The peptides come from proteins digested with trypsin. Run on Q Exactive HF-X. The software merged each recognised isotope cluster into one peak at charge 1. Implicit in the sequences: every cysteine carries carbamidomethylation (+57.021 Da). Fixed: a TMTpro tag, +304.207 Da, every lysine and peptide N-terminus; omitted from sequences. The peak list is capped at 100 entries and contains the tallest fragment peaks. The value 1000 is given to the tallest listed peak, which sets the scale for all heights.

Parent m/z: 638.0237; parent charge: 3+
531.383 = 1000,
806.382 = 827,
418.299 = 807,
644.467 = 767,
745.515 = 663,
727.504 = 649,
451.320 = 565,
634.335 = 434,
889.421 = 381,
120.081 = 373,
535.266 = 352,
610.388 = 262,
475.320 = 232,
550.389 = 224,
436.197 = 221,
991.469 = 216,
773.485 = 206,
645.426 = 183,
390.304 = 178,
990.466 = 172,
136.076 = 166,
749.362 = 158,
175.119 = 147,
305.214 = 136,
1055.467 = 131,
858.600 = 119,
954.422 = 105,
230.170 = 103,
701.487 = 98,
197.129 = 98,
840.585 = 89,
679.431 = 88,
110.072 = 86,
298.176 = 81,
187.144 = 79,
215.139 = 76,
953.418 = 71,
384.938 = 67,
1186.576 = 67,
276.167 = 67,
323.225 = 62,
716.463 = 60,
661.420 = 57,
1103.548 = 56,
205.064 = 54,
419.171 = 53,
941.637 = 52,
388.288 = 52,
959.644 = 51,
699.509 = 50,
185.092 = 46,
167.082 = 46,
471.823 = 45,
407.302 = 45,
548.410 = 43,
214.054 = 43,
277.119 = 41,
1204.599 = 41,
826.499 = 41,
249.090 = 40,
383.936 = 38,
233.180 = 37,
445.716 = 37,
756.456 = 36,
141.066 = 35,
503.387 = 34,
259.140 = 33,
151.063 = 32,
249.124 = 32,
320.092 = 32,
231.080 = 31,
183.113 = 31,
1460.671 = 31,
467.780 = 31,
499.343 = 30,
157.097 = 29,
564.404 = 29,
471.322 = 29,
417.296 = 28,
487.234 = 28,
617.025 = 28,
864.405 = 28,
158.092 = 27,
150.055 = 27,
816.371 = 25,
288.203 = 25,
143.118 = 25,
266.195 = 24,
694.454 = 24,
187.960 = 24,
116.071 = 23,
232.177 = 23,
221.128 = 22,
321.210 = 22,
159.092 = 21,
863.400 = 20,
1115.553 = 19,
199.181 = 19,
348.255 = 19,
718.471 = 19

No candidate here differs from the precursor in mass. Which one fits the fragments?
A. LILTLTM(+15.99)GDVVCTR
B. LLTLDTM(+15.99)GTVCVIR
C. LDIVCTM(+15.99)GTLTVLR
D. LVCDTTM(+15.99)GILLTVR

Pick A, LILTLTM(+15.99)GDVVCTR.

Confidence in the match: 99%
Peaks accounted for: {"158.092": "y1-NH3", "175.119": "y1", "187.144": "internal LT-CO", "197.129": "internal LT-H2O", "205.064": "internal M(+15.99)G", "215.139": "internal LT", "231.080": "internal TM(+15.99)-H2O", "249.090": "internal TM(+15.99)", "259.140": "y2-NH3", "276.167": "y2", "305.214": "tag ion", "320.092": "internal M(+15.99)GD", "390.304": "a1", "418.299": "b1", "419.171": "y3-NH3", "436.197": "y3", "503.387": "a2", "531.383": "b2", "535.266": "y4", "634.335": "y5", "644.467": "b3", "727.504": "b4-H2O", "745.515": "b4", "749.362": "y6", "806.382": "y7", "840.585": "b5-H2O", "858.600": "b5", "889.421": "y8-CH4SO", "941.637": "b6-H2O", "953.418": "y8", "959.644": "b6", "990.466": "y9-CH4SO", "1103.548": "y10-CH4SO", "1204.599": "y11-CH4SO"}